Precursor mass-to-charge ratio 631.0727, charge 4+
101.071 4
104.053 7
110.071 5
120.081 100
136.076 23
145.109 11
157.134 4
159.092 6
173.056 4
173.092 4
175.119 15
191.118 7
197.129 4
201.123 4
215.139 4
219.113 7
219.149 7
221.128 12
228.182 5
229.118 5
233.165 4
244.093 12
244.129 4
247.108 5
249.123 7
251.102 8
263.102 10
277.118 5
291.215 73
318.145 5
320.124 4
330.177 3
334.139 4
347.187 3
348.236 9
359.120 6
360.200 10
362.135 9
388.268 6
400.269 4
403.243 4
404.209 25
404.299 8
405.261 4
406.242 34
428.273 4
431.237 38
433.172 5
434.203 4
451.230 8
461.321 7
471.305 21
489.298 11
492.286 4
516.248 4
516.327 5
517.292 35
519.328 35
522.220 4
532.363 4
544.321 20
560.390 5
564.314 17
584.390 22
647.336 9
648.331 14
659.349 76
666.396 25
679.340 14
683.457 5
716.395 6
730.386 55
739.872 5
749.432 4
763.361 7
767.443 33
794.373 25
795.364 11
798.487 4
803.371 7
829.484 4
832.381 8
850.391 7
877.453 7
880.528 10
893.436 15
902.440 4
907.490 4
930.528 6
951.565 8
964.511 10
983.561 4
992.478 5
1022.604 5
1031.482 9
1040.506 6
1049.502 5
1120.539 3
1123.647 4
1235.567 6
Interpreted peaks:
291.215: y1
406.242: y2
519.328: y3
666.396: y4
767.443: y5
880.528: y6
951.565: y7
1022.604: y8
1123.647: y9
360.200: b2
431.237: b3
544.321: b4
659.349: b5
730.386: b6
877.453: b7
992.478: b8
1049.502: b9
1120.539: b10
1235.567: b11
749.432: y5-H2O
403.243: a3
516.327: a4
173.056: internal-DG
173.092: internal-TA
191.118: internal-AF-CO
197.129: internal-IT-H2O
201.123: internal-LD-CO
215.139: internal-IT
219.113: internal-AF
221.128: internal-TF-CO
229.118: internal-LD
244.093: internal-DGA
244.129: internal-TAA
249.123: internal-TF
263.102: internal-FD
320.124: internal-FDG
334.139: internal-DAF
359.120: internal-DGAD
101.071: immonium Q
120.081: immonium F
136.076: immonium Y
145.109: tag ion
Best hit: (itraq4)-SQALDAFDGADYTAAITFLDK(itraq4) (0.99)
PTMs: an iTRAQ 4-plex tag on the N-terminus and an iTRAQ 4-plex tag on K21 | Formula: C108[13C]6H173N25[15N]2O37 | Theoretical neutral mass: 2520.2628 Da | Mass error: -0.4 ppm | Explained intensity: 59% | Species: Mus musculus | Precursor neutral mass: 2520.262 Da | Residues the ladder does not order: S1-Q2

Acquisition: The sample was prepared from Mus musculus. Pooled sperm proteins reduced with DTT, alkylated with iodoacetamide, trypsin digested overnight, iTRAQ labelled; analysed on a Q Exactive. Sample details: material: sperm; itraq mix: Cmtm4 knockout and wild type. The protein sample was treated with trypsin for digestion. Data were collected on Q Exactive.